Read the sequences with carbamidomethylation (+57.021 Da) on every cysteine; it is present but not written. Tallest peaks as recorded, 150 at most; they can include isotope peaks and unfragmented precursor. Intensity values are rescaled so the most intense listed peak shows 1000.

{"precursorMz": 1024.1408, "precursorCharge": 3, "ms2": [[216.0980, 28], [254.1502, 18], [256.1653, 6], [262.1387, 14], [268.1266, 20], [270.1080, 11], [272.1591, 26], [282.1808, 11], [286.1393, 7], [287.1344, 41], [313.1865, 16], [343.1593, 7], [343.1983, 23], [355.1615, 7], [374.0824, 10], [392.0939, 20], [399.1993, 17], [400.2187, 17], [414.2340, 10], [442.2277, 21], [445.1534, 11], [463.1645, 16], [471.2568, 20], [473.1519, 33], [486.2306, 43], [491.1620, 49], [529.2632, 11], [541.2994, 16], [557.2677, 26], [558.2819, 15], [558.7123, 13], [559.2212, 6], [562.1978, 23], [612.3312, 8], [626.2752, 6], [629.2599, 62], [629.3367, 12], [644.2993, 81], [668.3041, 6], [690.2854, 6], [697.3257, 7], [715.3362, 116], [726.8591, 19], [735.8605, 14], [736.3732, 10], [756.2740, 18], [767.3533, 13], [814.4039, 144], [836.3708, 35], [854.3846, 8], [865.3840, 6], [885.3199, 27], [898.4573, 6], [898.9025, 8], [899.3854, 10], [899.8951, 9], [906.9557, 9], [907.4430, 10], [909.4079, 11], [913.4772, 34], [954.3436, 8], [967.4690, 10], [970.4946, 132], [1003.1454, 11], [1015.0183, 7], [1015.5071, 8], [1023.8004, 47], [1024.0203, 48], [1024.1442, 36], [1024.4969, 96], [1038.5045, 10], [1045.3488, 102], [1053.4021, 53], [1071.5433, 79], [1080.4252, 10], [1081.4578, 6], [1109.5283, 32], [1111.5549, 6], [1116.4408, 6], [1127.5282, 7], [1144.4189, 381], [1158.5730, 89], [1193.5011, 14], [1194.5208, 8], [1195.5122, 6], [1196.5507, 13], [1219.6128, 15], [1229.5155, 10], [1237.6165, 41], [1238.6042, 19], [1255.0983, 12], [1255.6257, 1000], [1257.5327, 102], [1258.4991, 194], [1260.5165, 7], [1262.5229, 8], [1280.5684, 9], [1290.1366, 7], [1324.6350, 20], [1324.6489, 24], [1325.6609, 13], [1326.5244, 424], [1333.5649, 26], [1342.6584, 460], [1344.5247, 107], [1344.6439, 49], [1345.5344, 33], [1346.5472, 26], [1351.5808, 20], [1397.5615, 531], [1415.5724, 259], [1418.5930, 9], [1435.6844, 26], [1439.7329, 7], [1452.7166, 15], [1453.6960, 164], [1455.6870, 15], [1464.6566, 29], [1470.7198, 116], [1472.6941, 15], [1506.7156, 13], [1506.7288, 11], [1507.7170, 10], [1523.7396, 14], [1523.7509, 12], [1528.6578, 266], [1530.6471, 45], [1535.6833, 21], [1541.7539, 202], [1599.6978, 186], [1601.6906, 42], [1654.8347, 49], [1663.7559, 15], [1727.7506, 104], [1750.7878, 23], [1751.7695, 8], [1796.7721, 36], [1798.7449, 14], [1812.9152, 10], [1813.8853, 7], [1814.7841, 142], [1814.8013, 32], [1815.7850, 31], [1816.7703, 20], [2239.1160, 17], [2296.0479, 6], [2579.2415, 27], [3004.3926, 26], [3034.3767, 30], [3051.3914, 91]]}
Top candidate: CMTVAGHECVISALAQSPSTGVVASASHDK [90%]
PTMs: only the fixed ones; Precursor error: -10.2 ppm; Matched intensity: 42%; Bonds covered: 18 of 29; Measured neutral mass: 3069.401 Da; Stretches of unproven order: C1-V4, A5-I11, S12-A13, D29-K30
Ion assignments: 216.0980 = int. QS, 254.1502 = int. TVA-H2O, 256.1653 = int. ALA, 262.1387 = y2, 268.1266 = int. PST-H2O, 272.1591 = int. TVA, 286.1393 = int. PST, 287.1344 = int. AQS, 313.1865 = int. LAQ, 343.1593 = int. PSTG, 343.1983 = int. SALA, 399.1993 = y3, 400.2187 = int. LAQS, 442.2277 = int. PSTGV, 486.2306 = y4, 541.2994 = int. PSTGVV, 557.2677 = y5, 644.2993 = y6, 697.3257 = y7-H2O, 715.3362 = y7, 726.8591 = y15-H2O++, 735.8605 = y15++, 814.4039 = y8, 906.9557 = y19++, 913.4772 = y9, 970.4946 = y10, 1024.1442 = precursor+++, 1071.5433 = y11, 1158.5730 = y12, 1237.6165 = y13-H2O, 1238.6042 = y13-NH3, 1255.6257 = y13, 1290.1366 = y26++, 1324.6489 = y14-H2O, 1325.6609 = y14-H2O isotope, 1342.6584 = y14, 1452.7166 = y15-H2O, 1453.6960 = y15-NH3, 1470.7198 = y15, 1523.7396 = y16-H2O, 1541.7539 = y16, 1654.8347 = y17, 1812.9152 = y19, 2579.2415 = y26

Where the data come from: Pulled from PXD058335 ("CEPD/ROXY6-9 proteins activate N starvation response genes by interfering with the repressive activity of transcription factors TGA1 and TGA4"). Sample species: Arabidopsis thaliana. The sample: strain: Col-0; material: root; treatment: biotin 150 µM, 1 h; extract: streptavidin pull-down of biotinylated proteins. The proteins had been digested by trypsin. Instrument | Q Exactive HF. Fragments with a clear isotope pattern were recalculated as singly charged ions.